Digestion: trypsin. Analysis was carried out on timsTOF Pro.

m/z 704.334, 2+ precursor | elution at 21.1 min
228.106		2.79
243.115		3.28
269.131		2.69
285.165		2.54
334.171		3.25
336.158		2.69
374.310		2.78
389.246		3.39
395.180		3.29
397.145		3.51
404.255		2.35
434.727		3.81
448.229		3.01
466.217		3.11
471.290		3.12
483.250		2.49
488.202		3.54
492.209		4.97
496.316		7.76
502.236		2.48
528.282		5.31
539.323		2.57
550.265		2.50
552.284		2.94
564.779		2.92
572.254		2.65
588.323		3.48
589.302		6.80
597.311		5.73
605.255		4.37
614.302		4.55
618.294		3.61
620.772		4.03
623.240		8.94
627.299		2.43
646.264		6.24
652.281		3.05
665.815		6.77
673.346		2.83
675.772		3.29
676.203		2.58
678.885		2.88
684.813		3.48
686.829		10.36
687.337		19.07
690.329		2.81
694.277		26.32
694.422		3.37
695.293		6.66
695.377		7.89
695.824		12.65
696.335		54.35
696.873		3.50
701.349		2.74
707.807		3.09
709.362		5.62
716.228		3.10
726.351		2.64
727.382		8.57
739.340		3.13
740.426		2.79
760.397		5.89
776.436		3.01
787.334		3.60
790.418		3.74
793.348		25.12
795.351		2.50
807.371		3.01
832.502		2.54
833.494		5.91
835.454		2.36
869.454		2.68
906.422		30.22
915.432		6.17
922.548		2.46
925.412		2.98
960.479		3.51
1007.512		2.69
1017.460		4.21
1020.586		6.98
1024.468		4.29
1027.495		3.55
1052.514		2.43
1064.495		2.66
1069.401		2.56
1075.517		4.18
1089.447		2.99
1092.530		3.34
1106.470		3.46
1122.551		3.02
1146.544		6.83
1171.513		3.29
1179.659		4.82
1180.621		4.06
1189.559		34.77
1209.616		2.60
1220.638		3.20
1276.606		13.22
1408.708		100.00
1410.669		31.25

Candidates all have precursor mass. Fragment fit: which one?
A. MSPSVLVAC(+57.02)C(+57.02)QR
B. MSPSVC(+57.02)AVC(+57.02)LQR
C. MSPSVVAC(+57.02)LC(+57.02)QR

MSPSVLVAC(+57.02)C(+57.02)QR, labeled A.

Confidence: secure
Marked peaks:
y2-H2O 285.17
PSVLV internal 496.32
b5 502.24
b6-H2O 597.31
y4 623.24
y5 694.28
p-NH3++ 695.82
y6 793.35
y7 906.42
y9-NH3 1075.52
y9 1092.53
y10 1189.56
y11 1276.61